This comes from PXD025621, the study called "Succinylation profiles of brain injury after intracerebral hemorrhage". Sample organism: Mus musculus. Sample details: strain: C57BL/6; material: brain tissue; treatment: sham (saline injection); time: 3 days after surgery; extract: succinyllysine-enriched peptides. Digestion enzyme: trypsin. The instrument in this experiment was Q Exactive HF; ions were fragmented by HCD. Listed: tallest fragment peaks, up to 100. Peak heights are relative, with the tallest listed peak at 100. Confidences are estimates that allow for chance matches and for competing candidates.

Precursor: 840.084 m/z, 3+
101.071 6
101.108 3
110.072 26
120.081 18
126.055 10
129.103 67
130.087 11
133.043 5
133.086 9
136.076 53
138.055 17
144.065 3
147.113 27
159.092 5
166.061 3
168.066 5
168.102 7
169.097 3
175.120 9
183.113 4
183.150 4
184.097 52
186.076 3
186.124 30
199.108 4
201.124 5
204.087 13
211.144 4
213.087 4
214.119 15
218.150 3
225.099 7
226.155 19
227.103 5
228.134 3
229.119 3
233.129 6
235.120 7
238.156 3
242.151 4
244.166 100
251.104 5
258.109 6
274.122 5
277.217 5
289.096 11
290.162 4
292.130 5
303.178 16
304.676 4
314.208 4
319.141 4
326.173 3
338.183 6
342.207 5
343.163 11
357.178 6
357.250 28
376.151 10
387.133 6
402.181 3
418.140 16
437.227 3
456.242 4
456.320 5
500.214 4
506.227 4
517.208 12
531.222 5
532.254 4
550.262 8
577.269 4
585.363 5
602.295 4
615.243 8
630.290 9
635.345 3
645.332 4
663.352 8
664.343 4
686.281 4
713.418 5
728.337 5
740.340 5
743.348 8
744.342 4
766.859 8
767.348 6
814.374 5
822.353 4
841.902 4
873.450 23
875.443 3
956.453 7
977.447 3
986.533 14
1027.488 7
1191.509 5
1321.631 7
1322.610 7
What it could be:
  NVKPEC(+57.02)LDAYNK(+100.02)IC(+57.02)QEVLPK (confidence 90%)
Mods: carbamidomethylation on C6, succinylation on K12 and carbamidomethylation on C14
Chemical formula: C109H176N28O36S2
Theoretical neutral mass: 2517.2243 Da
Matched intensity: 53%
Bond coverage: 12 of 19
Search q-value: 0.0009
Protein match: Protein NipSnap homolog 2 (Nipsnap2, O55126)
Observed mass: 2517.230 Da
Specificity: one end was not made by the enzyme
Fragment matches:
147.113: y1
244.166: y2
357.250: y3
456.320: y4
585.363: y5
713.418: y6
873.450: y7
437.227: y7²⁺
986.533: y8
214.119: b2
728.337: b6
956.453: b8
1027.488: b9
766.859: b12²⁺
129.103: y1-H2O
130.087: y1-NH3
226.155: y2-H2O
186.124: a2
357.178: int. QEV
387.133: int. PEC(+57.02)
402.181: int. IC(+57.02)Q
418.140: int. C(+57.02)QE
506.227: int. YNK(+100.02)
517.208: int. C(+57.02)QEV
531.222: int. IC(+57.02)QE
615.243: int. PEC(+57.02)LD
630.290: int. K(+100.02)IC(+57.02)Q
686.281: int. PEC(+57.02)LDA
101.071: imm(Q)
101.108: imm(K)
133.043: imm(C(cam))
136.076: imm(Y)